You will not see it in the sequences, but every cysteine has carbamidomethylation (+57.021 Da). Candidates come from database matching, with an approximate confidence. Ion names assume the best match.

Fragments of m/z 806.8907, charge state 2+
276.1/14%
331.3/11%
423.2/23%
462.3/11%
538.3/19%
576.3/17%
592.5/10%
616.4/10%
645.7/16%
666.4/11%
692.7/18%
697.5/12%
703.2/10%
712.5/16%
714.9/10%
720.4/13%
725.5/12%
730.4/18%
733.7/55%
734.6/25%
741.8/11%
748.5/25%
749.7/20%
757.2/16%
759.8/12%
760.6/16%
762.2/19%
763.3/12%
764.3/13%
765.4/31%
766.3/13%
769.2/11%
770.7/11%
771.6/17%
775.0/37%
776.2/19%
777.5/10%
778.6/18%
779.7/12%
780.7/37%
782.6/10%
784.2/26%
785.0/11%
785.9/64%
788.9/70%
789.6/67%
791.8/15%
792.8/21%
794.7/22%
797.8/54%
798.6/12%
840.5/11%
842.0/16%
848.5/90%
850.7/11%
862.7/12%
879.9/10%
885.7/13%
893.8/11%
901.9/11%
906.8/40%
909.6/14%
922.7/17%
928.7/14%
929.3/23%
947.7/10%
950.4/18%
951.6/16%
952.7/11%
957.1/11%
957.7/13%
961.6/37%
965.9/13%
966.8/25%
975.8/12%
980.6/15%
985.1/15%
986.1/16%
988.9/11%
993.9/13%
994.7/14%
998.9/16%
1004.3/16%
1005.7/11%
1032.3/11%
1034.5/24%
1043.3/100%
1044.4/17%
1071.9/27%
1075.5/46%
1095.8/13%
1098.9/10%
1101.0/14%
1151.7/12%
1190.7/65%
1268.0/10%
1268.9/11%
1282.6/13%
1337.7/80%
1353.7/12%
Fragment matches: 331.3 is y3, 462.3 is y4, 848.5 is y8, 961.6 is y9, 1075.5 is y10, 1190.7 is y11, 1337.7 is y12, 276.1 is b2, 423.2 is b3, 538.3 is b4, 765.4 is b6, 1282.6 is b11, 1353.7 is b12, 950.4 is b8-NH3, 733.7 is y13(2+) or y7, 797.8 is prec-H2O(2+), 766.3 is b6 iso1
Leading candidate: M[+15.9949]QFDNIDSALMALK
How sure: very strong
Could also be: none
Molecular formula: C69H113N17O23S2; Theoretical neutral mass: 1611.7637 Da; Bond coverage: 8 of 13; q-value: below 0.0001; Protein match: Riboflavin biosynthesis protein RibBA (ribBA, Q99TA0); Protein positions: 1-14; Observed mass: 1611.767 Da; Order not shown by the fragments: M1-Q2, D7-L10, L13-K14

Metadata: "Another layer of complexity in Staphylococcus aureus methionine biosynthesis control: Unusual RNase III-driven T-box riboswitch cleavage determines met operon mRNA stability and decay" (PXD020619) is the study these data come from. The biological material was derived from Staphylococcus aureus subsp. aureus str. Newman. Recorded for this sample: strain: Newman; material: cells; medium: chemically defined medium without methionine; treatment: methionine addition after methionine deprivation; dose: 10 mM methionine; time: 60 min after methionine addition; method: Orbitrap Elite, label-free. The digest was prepared with trypsin. Fragmentation mode: CID. Fragment m/z values are accurate only to about 0.5.